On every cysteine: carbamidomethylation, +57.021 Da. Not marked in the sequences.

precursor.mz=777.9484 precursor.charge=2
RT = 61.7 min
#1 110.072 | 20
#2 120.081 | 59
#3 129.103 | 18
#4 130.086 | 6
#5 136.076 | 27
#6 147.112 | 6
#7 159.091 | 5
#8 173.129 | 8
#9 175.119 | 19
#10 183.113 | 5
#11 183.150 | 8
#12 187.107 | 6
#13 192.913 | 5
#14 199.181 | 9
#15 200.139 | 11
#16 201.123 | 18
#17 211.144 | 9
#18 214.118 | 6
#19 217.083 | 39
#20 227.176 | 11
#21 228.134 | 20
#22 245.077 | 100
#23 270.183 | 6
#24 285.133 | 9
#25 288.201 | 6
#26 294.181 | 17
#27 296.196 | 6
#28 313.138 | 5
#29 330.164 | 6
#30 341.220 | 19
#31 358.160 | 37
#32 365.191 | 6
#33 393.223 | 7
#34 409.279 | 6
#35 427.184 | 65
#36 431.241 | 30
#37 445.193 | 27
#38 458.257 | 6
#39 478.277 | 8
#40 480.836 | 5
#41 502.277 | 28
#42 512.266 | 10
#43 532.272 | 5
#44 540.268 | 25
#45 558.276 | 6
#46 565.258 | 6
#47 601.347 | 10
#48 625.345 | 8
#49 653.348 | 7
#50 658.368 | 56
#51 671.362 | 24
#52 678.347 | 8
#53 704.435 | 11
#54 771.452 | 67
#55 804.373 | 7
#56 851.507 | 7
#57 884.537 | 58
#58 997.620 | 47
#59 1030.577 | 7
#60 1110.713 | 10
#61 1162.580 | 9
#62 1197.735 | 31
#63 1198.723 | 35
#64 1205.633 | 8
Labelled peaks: y1+ at 147.112, y2+ at 294.181, y3+ at 431.241, y4+ at 502.277, y5+ at 601.347, y6+ at 658.368, y7+ at 771.452, y8+ at 884.537, y9+ at 997.620, y10+ at 1110.713, y11+ at 1197.735, b2+ at 245.077, b3+ at 358.160, b4+ at 445.193, b5+ at 558.276, b6+ at 671.362, y1-H2O+ at 129.103, y1-NH3+ at 130.086, b4-H2O+ at 427.184, b5-H2O+ at 540.268, b6-H2O+ at 653.348, a2+ at 217.083, a3+ at 330.164, internal-IS-CO at 173.129, internal-IS-H2O at 183.113, internal-IL-CO at 199.181, internal-IS at 201.123, internal-IL at 227.176, internal-GVA at 228.134, internal-LGV at 270.183, internal-HF at 285.133, internal-LGVA at 341.220, internal-GVAH at 365.191, immonium H at 110.072, immonium F at 120.081
Potential peptides:
* DEISILLLGVAHFK [99%]
PTMs: none
Elemental formula: C73H119N17O20
Intensity explained: 77%
Bond coverage: 12 of 13
Protein: Pigment epithelium-derived factor (SERPINF1, P36955)
Location: 201-214
Organism: Homo sapiens
Order not fixed by the main ion series: D1-E2

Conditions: Biological source: Homo sapiens. Fragmentation mode: HCD.